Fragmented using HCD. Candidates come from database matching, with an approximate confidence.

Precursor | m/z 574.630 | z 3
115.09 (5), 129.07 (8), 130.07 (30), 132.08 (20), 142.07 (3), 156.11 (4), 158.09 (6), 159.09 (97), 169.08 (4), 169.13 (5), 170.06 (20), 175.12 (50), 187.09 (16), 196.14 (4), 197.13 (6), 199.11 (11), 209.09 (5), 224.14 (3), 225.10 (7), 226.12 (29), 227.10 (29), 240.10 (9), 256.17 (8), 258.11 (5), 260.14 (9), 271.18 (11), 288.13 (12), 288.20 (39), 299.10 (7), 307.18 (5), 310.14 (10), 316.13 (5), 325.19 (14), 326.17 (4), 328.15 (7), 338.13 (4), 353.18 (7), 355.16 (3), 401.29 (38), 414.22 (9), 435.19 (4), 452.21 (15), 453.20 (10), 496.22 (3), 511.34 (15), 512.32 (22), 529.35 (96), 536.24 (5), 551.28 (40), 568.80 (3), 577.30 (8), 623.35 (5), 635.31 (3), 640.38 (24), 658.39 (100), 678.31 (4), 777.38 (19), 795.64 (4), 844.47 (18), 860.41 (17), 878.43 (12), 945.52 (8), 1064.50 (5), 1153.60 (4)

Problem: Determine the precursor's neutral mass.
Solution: Mass (neutral) 1720.868 Da, computed as (m/z − 1.00728) × 3.

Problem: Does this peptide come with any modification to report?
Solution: No, none to report.

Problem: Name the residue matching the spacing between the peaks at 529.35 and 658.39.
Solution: That is a gap of 129.04, so it matches glutamate (E) (residue mass 129.04).

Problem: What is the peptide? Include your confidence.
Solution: VPQPEPETWEQILR
Assignment confidence: high, 90%
Close rivals: none in contention

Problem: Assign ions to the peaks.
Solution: 658.39: y5, 159.09: W immonium, 529.35: y4, 175.12: y1, 551.28: b5, 288.20: y2, 401.29: y3, 227.10: int(PE), 226.12: int(PQ), 640.38: y5-H2O, 512.32: y4-NH3, 777.38: b7, 844.47: y6, 860.41: b8-H2O, 452.21: int(PQPE), 511.34: y4-H2O, 325.19: b3, 288.13: int(TW), 878.43: b8, 199.11: int(PE-CO), 271.18: y2-NH3, 310.14: int(PET-H2O), 240.10: int(EQ-H2O), 260.14: int(TW-CO), 414.22: y6-NH3 2+, 577.30: y9-H2O 2+, 945.52: y7, 328.15: int(PET), 197.13: b2, 158.09: y1-NH3, 209.09: int(PE-H2O), 1064.50: b9, 316.13: int(WE), 307.18: b3-H2O, 169.13: a2, 258.11: int(EQ), 678.31: int(PQPEPE), 1153.60: y9-H2O, 355.16: int(QPE)

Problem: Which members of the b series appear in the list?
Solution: b2, b3, b5, b7, b8 and b9.

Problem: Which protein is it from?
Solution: Interleukin-4 receptor subunit alpha (IL4R, P24394), residues 542 to 555.

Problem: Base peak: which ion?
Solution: m/z 658.39 is labelled y5, which refers to the last 5 residues (EQILR), charge 1+.